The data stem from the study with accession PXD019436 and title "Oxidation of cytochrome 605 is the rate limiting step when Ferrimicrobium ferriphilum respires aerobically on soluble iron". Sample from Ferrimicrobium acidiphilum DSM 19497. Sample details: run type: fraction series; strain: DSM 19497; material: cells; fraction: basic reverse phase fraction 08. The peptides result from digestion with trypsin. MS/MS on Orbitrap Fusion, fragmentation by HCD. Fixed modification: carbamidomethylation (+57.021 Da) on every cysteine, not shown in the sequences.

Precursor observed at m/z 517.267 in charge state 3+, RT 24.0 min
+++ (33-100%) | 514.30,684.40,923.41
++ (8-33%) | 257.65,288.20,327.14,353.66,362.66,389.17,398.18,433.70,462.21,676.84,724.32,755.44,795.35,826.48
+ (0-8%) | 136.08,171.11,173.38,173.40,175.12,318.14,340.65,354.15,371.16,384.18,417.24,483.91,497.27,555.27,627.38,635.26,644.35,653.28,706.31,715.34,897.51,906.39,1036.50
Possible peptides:
1. NHHYTAAAGLPELR - firm, 99%
Formula: C68H104N22O20; Theoretical neutral mass: 1548.7797 Da; Share of listed intensity explained: 88%; Backbone bonds with an ion: 10 of 13; Protein match: Aminotransferase (FEAC_05990, A0A0D8FWK7); Taxon: Ferrimicrobium acidiphilum; Neutral mass: 1548.779 Da; Stretches of unproven order: N1-H3, Y4-T5
Fragment ions: 514.30 y4+, 684.40 y6+, 923.41 b9+, 398.18 b7++, 462.21 b9++, 257.65 y4++, 755.44 y7+, 362.66 b6++, 433.70 b8++, 795.35 b7+, 288.20 y2+, 826.48 y8+, 327.14 b5++, 353.66 b6-H2O++, 724.32 b6+, 389.17 b3+, 897.51 y9+, 318.14 b5-H2O++, 706.31 b6-H2O+, 417.24 y3+, 175.12 y1+, 906.39 b9-NH3+, 653.28 b5+, 371.16 b3-H2O+, 136.08 immonium Y, 627.38 y5+, 497.27 y4-NH3+, 1036.50 b10+, 171.11 internal GL